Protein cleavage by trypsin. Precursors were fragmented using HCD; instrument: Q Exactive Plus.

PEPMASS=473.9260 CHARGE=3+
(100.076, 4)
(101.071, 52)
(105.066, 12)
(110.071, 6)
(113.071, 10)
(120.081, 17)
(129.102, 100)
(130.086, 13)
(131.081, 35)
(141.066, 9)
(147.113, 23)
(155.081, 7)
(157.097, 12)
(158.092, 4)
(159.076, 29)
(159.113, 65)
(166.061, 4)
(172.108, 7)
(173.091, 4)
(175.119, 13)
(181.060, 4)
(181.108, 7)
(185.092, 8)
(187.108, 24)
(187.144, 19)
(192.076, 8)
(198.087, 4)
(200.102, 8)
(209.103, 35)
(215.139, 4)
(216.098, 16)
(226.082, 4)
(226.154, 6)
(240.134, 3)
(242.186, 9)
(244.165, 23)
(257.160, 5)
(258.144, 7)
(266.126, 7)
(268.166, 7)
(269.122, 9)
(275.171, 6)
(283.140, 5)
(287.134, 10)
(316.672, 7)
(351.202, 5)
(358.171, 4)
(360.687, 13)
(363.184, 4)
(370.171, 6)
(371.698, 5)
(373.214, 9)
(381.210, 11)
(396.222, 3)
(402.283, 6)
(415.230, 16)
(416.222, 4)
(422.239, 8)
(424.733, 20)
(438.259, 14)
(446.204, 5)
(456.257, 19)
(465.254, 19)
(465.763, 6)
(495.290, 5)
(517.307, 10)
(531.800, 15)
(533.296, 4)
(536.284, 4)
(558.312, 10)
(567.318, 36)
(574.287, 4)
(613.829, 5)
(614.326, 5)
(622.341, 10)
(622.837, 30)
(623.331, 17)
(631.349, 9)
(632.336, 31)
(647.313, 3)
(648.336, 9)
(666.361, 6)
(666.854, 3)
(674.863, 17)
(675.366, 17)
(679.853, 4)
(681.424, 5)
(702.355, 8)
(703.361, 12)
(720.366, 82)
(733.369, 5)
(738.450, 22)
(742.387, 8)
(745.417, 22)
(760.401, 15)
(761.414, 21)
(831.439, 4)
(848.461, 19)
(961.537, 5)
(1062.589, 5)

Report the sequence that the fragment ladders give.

The precursor ion (m/z 473.9260, charge 3+) has a neutral mass of 1418.756 Da.

y ions: C-terminus first, starting mass water plus a proton (19.018):
y1 147.113: +128.095 = K
y2 275.171: +128.058 = Q
y3 422.239: +147.068 = F
y4 536.284: +114.045 = N
y6 720.366: +184.082 = a gap consistent with P + S
y7 848.461: +128.095 = K
y8 961.537: +113.076 = L/I
y9 1062.589: +101.052 = T
From the final y ion to the full peptide (MH+): 357.17 = a stretch that the mass alone does not identify

With a proton (1.007) as the starting point, the b ladder from the N-terminus reads:
b2 159.076: +158.069 = a gap consistent with A + S, or G + T
b3 287.134: +128.058 = Q
b4 358.171: +71.037 = A

Result: (158.069 Da)QATLK(184.082 Da)NFQK, incomplete where a mass is shown. L is written for L/I.

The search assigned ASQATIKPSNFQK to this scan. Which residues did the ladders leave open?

AS weighs 158.069, for the gap of 158.069.
PS weighs 184.085, for the gap of 184.082.
The peptide's calculated mass is 1418.752 Da.

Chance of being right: 99%
Labelled peaks: y1-18 at 129.102, y6 at 720.366, Imm-Q at 101.071, y10^2 at 567.318, a2 at 131.081, y11-17^2 at 622.837, b2 at 159.076, y1 at 147.113, y7^2 at 424.733, y7 at 848.461, y12^2 13C at 675.366, y12^2 at 674.863, Imm-F at 120.081, y9^2 at 531.800, y6^2 at 360.687, y1-17 at 130.086, y10-18^2 at 558.312, y11-18^2 at 622.341, b3 at 287.134, y11^2 at 631.349, b3-18 at 269.122, b2-18 at 141.066, y6-18 at 702.355, y3 at 422.239, y2-17 at 258.144, y2 at 275.171, y2-18 at 257.160, y9 at 1062.589, int. PSNF at 446.204, y8 at 961.537, y4 at 536.284, y7-17 at 831.439, y7-17^2 at 416.222, b4 at 358.171